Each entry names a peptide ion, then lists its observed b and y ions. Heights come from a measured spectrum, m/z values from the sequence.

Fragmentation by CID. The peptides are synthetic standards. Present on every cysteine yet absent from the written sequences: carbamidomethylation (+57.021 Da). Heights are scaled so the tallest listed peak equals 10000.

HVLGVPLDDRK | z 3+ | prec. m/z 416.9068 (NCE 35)
119.071 = 1 "b2^2"
147.113 = 141 "y1"
152.111 = 325 "y2^2"
204.124 = 4 "b4^2"
209.624 = 880 "y3^2"
237.135 = 975 "b2"
253.658 = 21 "b5^2"
267.138 = 161 "y4^2"
302.184 = 829 "b6^2"
303.214 = 602 "y2"
323.680 = 41 "y5^2"
350.219 = 106 "b3"
358.726 = 55 "b7^2"
372.206 = 10000 "y6^2"
407.240 = 1373 "b4"
421.740 = 33 "y7^2"
450.251 = 178 "y8^2"
506.309 = 7705 "b5"
533.268 = 2394 "y4"
551.804 = 183 "b10^2"
556.327 = 774 "y10^2"
603.361 = 43 "b6"
646.352 = 908 "y5"
716.445 = 48 "b7"
743.405 = 998 "y6"
831.472 = 93 "b8"
842.473 = 2 "y7"
899.495 = 15 "y8"
946.499 = 144 "b9"

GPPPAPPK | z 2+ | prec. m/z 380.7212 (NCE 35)
147.113 = 57 "y1"
155.081 = 3184 "b2"
244.166 = 126 "y2"
252.134 = 1176 "b3"
255.158 = 23 "y5^2"
303.684 = 2778 "y6^2"
341.218 = 556 "y3"
349.187 = 110 "b4"
352.211 = 144 "y7^2"
412.255 = 71 "y4"
420.224 = 510 "b5"
509.308 = 2534 "y5"
517.277 = 125 "b6"
606.361 = 10000 "y6"
614.330 = 90 "b7"

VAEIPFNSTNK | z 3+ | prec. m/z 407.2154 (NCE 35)
131.081 = 74 "y2^2"
147.113 = 4614 "y1"
171.113 = 4055 "b2"
181.605 = 45 "y3^2"
225.121 = 453 "y4^2"
261.156 = 1748 "y2"
282.143 = 785 "y5^2"
300.155 = 2046 "b3"
362.203 = 952 "y3"
404.203 = 5 "y7^2"
413.239 = 3708 "b4"
449.235 = 1538 "y4"
460.745 = 482 "y8^2"
510.292 = 10000 "b5"
525.267 = 1003 "y9^2"
560.785 = 328 "y10^2"
563.278 = 2749 "y5"
657.361 = 1863 "b6"
710.347 = 254 "y6"
771.404 = 356 "b7"
807.400 = 212 "y7"
920.484 = 9 "y8"
959.483 = 9 "b9"